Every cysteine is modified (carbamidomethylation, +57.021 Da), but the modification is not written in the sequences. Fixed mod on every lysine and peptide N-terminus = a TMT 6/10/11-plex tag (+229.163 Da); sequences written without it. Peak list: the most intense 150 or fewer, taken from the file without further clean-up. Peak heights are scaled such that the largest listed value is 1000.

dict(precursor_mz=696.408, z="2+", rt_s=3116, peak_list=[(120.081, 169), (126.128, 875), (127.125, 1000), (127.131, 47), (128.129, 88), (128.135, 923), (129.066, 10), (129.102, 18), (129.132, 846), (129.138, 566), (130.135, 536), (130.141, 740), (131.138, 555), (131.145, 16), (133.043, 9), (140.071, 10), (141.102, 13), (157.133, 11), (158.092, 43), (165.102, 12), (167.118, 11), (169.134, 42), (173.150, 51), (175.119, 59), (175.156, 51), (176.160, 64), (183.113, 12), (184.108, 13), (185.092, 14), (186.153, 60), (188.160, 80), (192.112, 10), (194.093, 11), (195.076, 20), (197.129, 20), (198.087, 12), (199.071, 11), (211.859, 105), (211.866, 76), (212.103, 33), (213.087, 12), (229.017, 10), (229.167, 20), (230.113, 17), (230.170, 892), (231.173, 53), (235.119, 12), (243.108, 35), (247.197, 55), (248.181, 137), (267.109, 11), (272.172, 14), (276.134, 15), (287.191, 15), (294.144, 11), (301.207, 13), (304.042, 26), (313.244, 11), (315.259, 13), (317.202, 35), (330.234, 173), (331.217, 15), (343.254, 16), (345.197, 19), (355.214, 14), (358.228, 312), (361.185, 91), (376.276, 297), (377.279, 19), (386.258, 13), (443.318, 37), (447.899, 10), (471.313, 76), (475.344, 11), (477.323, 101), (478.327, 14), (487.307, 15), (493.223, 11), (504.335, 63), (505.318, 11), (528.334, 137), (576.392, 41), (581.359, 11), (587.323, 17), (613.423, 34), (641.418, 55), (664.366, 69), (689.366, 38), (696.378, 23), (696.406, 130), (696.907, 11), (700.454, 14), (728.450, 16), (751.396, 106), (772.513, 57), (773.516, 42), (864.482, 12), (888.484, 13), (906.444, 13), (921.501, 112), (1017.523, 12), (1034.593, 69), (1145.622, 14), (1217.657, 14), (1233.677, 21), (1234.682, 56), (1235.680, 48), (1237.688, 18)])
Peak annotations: reporter ion at 126.128, reporter ion at 127.125, reporter ion at 127.131, reporter ion at 128.129, reporter ion at 128.135, reporter ion at 129.132, reporter ion at 129.138, reporter ion at 130.135, reporter ion at 130.141, reporter ion at 131.138, reporter ion at 131.145, Imm-C(cam) at 133.043, whole tag at 230.170, whole tag+i at 231.173, a1 at 330.234, b1 at 358.228, y1 at 376.276, y1+i at 377.279, a2 at 443.318, b2 at 471.313, y2-NH3 at 487.307, y2 at 504.335, b3 at 528.334, a4 at 613.423, b4 at 641.418, y3 at 664.366, parent²⁺ at 696.406, parent²⁺+i at 696.907, a5 at 700.454, b5 at 728.450, y4 at 751.396, y5 at 864.482, b6 at 888.484, y6 at 921.501, y7 at 1034.593
Assignment: QLGLSCQK
ID confidence: near certain, 99%
Next best: -
Mods: only the fixed ones | Bonds covered: 7 of 7 | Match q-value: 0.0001 | From protein: Aminoacylase-1 (Acy1, Q99JW2) | Protein positions: 44-51 | Organism: Mus musculus | Precursor neutral mass: 1390.801 Da | Stretches of unproven order: none

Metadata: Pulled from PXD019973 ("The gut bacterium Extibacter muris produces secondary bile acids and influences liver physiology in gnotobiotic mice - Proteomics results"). The specimen is from Mus musculus. Sample details: material: liver. The peptides come from proteins digested with trypsin. Instrument = Q Exactive HF.